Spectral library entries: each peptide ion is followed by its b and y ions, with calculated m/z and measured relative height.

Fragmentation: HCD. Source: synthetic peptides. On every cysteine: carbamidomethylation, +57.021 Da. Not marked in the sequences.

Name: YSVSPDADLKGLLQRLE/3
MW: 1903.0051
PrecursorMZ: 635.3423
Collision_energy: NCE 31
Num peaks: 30
148.060 1 y1
251.103 41 b2
261.145 1 y2
273.156 1 y4 2+
329.698 1 y5 2+
350.171 3 b3
386.240 1 y6 2+
417.246 6 y3
437.203 5 b4
478.798 5 y8 2+
535.340 12 y9 2+
545.304 10 y4
592.854 3 y10 2+
628.372 20 y11 2+
658.388 12 y5
685.886 10 y12 2+
734.412 100 y13 2+
771.472 5 y6
777.928 86 y14 2+
827.462 37 y15 2+
828.494 42 y7
835.347 1 b8
870.978 31 y16 2+
956.589 13 y8
1069.673 8 y9
1184.700 4 y10
1255.737 2 y11
1370.764 2 y12
1467.817 3 y13
1554.849 1 y14

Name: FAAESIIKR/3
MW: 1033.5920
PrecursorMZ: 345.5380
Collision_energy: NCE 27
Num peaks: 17
175.119 25 y1
208.653 2 y3 2+
219.113 12 b2
265.195 3 y4 2+
290.150 2 b3
303.214 20 y2
308.711 28 y5 2+
373.232 23 y6 2+
408.751 61 y7 2+
416.298 56 y3
419.193 1 b4
444.269 51 y8 2+
506.225 1 b5
529.382 25 y4
616.414 100 y5
745.457 40 y6
816.494 6 y7

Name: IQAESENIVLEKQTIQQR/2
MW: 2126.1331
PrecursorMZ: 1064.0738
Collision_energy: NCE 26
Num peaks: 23
175.119 13 y1
242.150 22 b2
303.178 11 y2
431.236 47 y3
544.320 12 y4
645.368 31 y5
735.425 10 y12 2+
772.347 13 b7
773.426 56 y6
843.463 45 y14 2+
885.431 58 b8
901.521 68 y7
907.984 21 y15 2+
943.503 83 y16 2+
984.500 45 b9
1007.532 36 y17 2+
1030.564 78 y8
1097.584 13 b10
1143.648 91 y9
1226.626 11 b11
1242.716 100 y10
1355.801 8 y11
1469.844 30 y12

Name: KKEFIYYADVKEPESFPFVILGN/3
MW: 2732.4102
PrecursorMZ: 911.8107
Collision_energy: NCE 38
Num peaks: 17
129.102 100 b2 2+
133.061 67 y1
190.082 26 y2
257.197 18 b2
303.166 22 y3
386.240 11 b3
533.308 12 b4
646.392 32 b5
809.456 20 b6
914.462 16 b15 2+
972.519 12 b7
987.996 18 b16 2+
1043.556 7 b8
1158.583 18 b9
1159.591 12 b19 2+
1257.651 14 b10
1514.789 8 b12

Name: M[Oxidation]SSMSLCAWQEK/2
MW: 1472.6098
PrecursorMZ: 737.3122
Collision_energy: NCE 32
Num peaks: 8
147.113 27 y1
235.075 22 b2
276.155 21 y2
404.214 18 y3
590.293 19 y4
661.330 25 y5
821.361 100 y6
1021.477 80 y8

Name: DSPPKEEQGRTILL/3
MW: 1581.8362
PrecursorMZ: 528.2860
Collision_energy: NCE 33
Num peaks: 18
132.102 52 y1
203.066 21 b2
245.186 14 y2
300.119 1 b3
397.172 2 b4
593.843 8 y10 2+
613.294 12 b11 2+
642.370 40 y11 2+
654.309 1 b6
669.836 19 b12 2+
672.440 7 y6
690.896 100 y12 2+
726.378 8 b13 2+
800.499 3 y7
929.541 2 y8
1058.584 4 y9
1186.679 2 y10
1283.732 2 y11